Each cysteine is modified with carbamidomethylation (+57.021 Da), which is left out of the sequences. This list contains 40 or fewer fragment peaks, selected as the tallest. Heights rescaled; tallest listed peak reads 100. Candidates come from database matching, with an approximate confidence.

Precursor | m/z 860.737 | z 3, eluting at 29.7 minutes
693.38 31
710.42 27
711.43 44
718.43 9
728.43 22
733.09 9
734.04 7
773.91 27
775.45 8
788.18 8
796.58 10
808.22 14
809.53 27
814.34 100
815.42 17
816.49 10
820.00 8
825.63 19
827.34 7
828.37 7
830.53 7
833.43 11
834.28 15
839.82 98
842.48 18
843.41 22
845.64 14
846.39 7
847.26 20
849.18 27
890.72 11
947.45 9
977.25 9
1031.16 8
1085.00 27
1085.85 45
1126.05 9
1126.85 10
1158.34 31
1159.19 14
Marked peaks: none made
Suggested sequence: no confident match

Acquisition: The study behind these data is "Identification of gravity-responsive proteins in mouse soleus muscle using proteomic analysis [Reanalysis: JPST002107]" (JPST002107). Species sampled: Mus musculus. Sample details: strain: C57BL/6J; material: soleus muscle; treatment: hindlimb unloading. Proteins were proteolysed with trypsin. Mass spectrometer: LTQ Orbitrap Elite. Fragment masses are of low resolution, good to about 0.5 m/z.